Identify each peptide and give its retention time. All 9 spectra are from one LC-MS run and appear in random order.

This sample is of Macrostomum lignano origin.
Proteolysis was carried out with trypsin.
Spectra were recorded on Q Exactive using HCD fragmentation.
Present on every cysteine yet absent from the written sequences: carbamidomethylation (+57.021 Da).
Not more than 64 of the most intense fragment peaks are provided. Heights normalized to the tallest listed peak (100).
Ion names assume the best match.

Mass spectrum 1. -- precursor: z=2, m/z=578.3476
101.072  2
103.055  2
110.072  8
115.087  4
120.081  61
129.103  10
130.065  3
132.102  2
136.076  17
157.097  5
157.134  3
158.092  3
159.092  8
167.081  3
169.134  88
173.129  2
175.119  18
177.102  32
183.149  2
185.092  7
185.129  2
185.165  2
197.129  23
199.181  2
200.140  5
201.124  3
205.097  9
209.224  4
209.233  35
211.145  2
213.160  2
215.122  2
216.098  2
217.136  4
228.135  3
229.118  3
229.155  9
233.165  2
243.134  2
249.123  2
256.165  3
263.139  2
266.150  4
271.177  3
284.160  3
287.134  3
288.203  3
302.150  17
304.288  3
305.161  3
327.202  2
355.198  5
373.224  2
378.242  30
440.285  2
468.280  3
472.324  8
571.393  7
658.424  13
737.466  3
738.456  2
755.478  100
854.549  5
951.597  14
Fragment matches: 175.119 [y1] | 288.203 [y2] | 472.324 [y4] | 571.393 [y5] | 658.424 [y6] | 755.478 [y7] | 378.242 [y7²⁺] | 854.549 [y8] | 951.597 [y9] | 205.097 [b2] | 302.150 [b3] | 158.092 [y1-NH3] | 271.177 [y2-NH3] | 737.466 [y7-H2O] | 738.456 [y7-NH3] | 177.102 [a2] | 157.097 [int. PS-CO] | 157.134 [int. AL-CO] | 167.081 [int. PS-H2O] | 169.134 [int. PV-CO] | 185.092 [int. PS] | 185.129 [int. AL] | 197.129 [int. PV] | 266.150 [int. VPS-H2O] | 284.160 [int. VPS] | 355.198 [int. PSVA] | 468.280 [int. PSVAL] | 120.081 [imm(F)]
Possible sequences: {"GFPVPSVALLR": "99%"}
Recorded at 50.1 min

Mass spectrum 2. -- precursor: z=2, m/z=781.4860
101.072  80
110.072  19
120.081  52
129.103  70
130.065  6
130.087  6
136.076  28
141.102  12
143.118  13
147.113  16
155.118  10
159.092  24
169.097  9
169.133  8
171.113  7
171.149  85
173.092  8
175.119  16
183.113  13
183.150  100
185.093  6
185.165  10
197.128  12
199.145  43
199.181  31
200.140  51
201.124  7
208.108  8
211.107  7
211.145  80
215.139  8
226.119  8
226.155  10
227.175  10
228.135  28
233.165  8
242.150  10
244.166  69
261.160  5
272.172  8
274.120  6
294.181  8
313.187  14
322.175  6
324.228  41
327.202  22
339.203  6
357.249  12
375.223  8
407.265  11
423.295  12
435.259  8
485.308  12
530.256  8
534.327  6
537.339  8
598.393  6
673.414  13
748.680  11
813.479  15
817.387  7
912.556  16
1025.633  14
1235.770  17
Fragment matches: 147.113 [y1] | 244.166 [y2] | 357.249 [y3] | 485.308 [y5] | 598.393 [y6] | 813.479 [y8] | 912.556 [y9] | 1025.633 [y10] | 1235.770 [y12] | 199.145 [b2] | 327.202 [b3] | 537.339 [b5] | 129.103 [y1-H2O] | 130.087 [y1-NH3] | 226.155 [y2-H2O] | 673.414 [y13-H2O²⁺] | 171.149 [a2] | 242.150 [int. LGA] | 324.228 [int. PIL] | 339.203 [int. QPI] | 423.295 [int. PILV] | 101.072 [imm(Q)]
Possible sequences: {"VVQPILVNTLGALPK": "99%"}
Recorded at 50.8 min

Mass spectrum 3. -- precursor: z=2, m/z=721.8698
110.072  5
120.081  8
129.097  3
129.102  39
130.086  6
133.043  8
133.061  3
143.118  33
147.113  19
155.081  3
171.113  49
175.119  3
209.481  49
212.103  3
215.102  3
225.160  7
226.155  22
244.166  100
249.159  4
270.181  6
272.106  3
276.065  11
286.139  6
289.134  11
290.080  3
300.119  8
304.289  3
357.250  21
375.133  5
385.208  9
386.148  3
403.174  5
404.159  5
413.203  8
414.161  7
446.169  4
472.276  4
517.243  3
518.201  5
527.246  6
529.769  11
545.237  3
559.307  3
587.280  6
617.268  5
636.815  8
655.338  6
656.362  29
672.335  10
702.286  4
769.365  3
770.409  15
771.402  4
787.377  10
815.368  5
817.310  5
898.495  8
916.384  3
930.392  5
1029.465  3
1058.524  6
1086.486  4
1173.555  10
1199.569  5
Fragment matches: 147.113 [y1] | 244.166 [y2] | 357.250 [y3] | 472.276 [y4] | 559.307 [y5] | 656.362 [y6] | 770.409 [y7] | 898.495 [y8] | 1058.524 [y9] | 529.769 [y9²⁺] | 1173.555 [y10] | 587.280 [y10²⁺] | 636.815 [y11²⁺] | 672.335 [y12²⁺] | 171.113 [b2] | 270.181 [b3] | 385.208 [b4] | 545.237 [b5] | 787.377 [b7] | 1086.486 [b10] | 1199.569 [b11] | 129.102 [y1-H2O] | 130.086 [y1-NH3] | 226.155 [y2-H2O] | 769.365 [b7-H2O] | 143.118 [a2] | 517.243 [a5] | 212.103 [int. NP] | 215.102 [int. VD] | 276.065 [int. DC] | 286.139 [int. AVD] | 289.134 [int. CK] | 300.119 [int. PSD] | 375.133 [int. VDC] | 403.174 [int. CKN] | 404.159 [int. DCK] | 413.203 [int. PSDL] | 414.161 [int. NPSD] | 446.169 [int. AVDC] | 518.201 [int. DCKN] | 133.043 [imm(C(cam))]
Possible sequences: {"VAVDCKNPSDLPK": "99%"}
Recorded at 22.9 min

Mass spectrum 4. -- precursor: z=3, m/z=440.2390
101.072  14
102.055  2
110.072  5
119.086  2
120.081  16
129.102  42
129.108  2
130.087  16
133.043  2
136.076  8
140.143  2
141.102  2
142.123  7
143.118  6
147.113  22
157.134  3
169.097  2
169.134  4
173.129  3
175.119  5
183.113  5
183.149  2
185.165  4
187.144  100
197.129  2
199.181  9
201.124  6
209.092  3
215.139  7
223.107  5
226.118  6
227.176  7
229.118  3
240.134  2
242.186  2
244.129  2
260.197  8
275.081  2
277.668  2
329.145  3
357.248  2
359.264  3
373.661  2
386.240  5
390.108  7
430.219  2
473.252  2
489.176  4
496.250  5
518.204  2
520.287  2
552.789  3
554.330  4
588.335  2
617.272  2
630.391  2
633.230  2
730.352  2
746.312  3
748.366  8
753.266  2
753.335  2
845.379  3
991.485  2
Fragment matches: 147.113 [y1] | 260.197 [y2] | 359.264 [y3] | 588.335 [y5] | 748.366 [y6] | 991.485 [y8] | 496.250 [y8²⁺] | 552.789 [y9²⁺] | 215.139 [b2] | 129.102 [y1-H2O] | 130.087 [y1-NH3] | 242.186 [y2-H2O] | 730.352 [y6-H2O] | 430.219 [y7-NH3²⁺] | 197.129 [b2-H2O] | 187.144 [a2] | 199.181 [int. IL-CO] | 201.124 [int. LD-CO] | 227.176 [int. IL] | 229.118 [int. LD] | 244.129 [int. DK] | 275.081 [int. CN] | 329.145 [int. NDV] | 390.108 [int. CND] | 489.176 [int. CNDV] | 518.204 [int. DKCN] | 133.043 [imm(C(cam))]
Possible sequences: {"TILDKCNDVIK": "99%"}
Recorded at 27.2 min

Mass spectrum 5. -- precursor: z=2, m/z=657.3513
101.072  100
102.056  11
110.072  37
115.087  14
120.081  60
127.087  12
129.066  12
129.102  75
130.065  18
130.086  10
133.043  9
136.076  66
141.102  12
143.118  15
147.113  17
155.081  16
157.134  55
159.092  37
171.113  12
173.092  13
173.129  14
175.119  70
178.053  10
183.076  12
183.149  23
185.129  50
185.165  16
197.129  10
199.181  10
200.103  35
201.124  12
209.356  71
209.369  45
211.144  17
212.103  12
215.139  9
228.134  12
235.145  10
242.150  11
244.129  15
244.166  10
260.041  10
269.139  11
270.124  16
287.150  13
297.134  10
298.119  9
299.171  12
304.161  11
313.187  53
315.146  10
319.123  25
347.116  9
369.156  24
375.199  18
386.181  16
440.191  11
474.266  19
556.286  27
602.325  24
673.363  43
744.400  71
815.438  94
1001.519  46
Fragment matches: 175.119 [y1] | 304.161 [y2] | 375.199 [y3] | 474.266 [y4] | 602.325 [y5] | 673.363 [y6] | 744.400 [y7] | 815.438 [y8] | 1001.519 [y9] | 185.129 [b2] | 313.187 [b3] | 556.286 [y10-H2O²⁺] | 157.134 [a2] | 299.171 [int. AQV] | 386.181 [int. AQW] | 101.072 [imm(Q)] | 102.056 [imm(E)] | 159.092 [imm(W)]
Possible sequences: {"LAQWAAAQVAER": "99%"}
Recorded at 33.1 min

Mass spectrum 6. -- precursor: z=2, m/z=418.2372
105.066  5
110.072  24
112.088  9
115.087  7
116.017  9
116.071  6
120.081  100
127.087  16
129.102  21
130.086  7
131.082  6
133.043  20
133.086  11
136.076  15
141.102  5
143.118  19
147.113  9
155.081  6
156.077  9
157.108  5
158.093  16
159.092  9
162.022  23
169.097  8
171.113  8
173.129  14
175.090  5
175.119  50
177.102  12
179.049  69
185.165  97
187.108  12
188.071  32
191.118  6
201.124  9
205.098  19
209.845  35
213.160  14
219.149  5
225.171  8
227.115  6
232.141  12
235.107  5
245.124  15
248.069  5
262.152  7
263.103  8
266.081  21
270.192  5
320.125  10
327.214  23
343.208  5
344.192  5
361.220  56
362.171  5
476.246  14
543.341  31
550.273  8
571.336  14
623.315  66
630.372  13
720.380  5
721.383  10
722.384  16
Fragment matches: 175.119 [y1] | 262.152 [y2] | 361.220 [y3] | 476.246 [y4] | 623.315 [y5] | 722.384 [y6] | 213.160 [b2] | 157.108 [y1-H2O] | 158.093 [y1-NH3] | 245.124 [y2-NH3] | 343.208 [y3-H2O] | 344.192 [y3-NH3] | 185.165 [a2] | 169.097 [int. VS-H2O] | 187.108 [int. VS] | 235.107 [int. FD-CO] | 263.103 [int. FD] | 362.171 [int. VFD] | 112.088 [imm(R-NH3)] | 120.081 [imm(F)]
Possible sequences: {"IVFDVSR": "99%"}
Recorded at 32.0 min

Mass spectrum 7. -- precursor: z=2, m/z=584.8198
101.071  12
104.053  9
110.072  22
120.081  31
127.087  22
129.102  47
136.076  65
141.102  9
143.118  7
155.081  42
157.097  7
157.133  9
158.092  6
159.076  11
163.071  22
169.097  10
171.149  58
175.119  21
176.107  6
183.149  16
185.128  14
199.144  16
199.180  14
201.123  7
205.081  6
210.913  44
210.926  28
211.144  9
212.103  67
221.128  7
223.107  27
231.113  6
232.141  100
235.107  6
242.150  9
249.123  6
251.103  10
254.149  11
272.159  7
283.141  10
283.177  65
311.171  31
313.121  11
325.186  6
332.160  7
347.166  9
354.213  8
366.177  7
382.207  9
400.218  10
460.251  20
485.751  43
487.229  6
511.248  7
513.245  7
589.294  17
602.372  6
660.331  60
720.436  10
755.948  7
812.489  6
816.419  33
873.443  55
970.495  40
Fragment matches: 175.119 [y1] | 232.141 [y2] | 347.166 [y3] | 460.251 [y4] | 589.294 [y5] | 660.331 [y6] | 816.419 [y8] | 873.443 [y9] | 970.495 [y10] | 485.751 [y10²⁺] | 199.144 [b2] | 158.092 [y1-NH3] | 171.149 [a2] | 212.103 [int. PGG] | 254.149 [int. VPG] | 311.171 [int. VPGG] | 382.207 [int. PGGVA] | 511.248 [int. PGGVAE]
Possible sequences: {"VVPGGVAELDGR": "99%"}
Recorded at 30.1 min

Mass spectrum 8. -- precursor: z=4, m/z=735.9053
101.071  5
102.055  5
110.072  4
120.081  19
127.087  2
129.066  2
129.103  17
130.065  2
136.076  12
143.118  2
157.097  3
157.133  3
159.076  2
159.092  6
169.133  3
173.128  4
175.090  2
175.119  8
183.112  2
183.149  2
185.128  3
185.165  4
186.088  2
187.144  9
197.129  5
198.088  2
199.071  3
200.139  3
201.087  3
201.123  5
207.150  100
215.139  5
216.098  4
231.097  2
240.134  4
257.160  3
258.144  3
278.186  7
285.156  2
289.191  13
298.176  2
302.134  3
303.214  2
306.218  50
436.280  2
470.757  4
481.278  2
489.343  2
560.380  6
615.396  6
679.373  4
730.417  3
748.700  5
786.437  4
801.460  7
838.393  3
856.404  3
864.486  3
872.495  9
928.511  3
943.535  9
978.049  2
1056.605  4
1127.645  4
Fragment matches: 175.119 [y1] | 303.214 [y2] | 615.396 [y5] | 730.417 [y6] | 801.460 [y7] | 872.495 [y8] | 943.535 [y9] | 1056.605 [y10] | 1127.645 [y11] | 679.373 [y13²⁺] | 786.437 [y15²⁺] | 864.486 [y17²⁺] | 928.511 [y19²⁺] | 978.049 [y20²⁺] | 216.098 [b2] | 198.088 [b2-H2O] | 199.071 [b2-NH3] | 856.404 [b8-NH3] | 101.071 [a1] | 102.055 [imm(E)]
Possible sequences: {"QSEADKLTIVGAGVTITEALAAADQLAKR": "99%"}
Recorded at 63.6 min

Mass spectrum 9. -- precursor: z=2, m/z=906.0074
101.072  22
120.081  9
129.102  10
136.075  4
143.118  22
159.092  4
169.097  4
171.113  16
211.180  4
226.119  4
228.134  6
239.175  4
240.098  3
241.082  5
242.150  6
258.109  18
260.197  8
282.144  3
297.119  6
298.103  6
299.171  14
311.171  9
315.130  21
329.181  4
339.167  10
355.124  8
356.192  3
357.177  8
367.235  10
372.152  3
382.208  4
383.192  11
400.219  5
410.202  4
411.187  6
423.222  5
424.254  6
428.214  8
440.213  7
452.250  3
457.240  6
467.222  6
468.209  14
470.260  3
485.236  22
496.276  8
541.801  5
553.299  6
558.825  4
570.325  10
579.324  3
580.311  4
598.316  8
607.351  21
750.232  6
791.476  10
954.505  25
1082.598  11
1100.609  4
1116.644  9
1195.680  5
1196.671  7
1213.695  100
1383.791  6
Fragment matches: 260.197 [y2] | 791.476 [y6] | 1116.644 [y9] | 558.825 [y9²⁺] | 1213.695 [y10] | 607.351 [y10²⁺] | 1383.791 [y12] | 171.113 [b2] | 299.171 [b3] | 428.214 [b4] | 485.236 [b5] | 598.316 [b6] | 1195.680 [y10-H2O] | 1196.671 [y10-NH3] | 282.144 [b3-NH3] | 410.202 [b4-H2O] | 411.187 [b4-NH3] | 467.222 [b5-H2O] | 468.209 [b5-NH3] | 580.311 [b6-H2O] | 143.118 [a2] | 400.219 [a4] | 457.240 [a5] | 570.325 [a6] | 240.098 [int. QE-H2O] | 242.150 [int. LQ] | 258.109 [int. QE] | 297.119 [int. QEG-H2O] | 315.130 [int. QEG] | 423.222 [int. PPLD] | 579.324 [int. PPLDR] | 101.072 [imm(Q)] | 120.081 [imm(F)]
Possible sequences: {"GLQEGIPPLDRFLDKL": "99%"}
Recorded at 57.9 min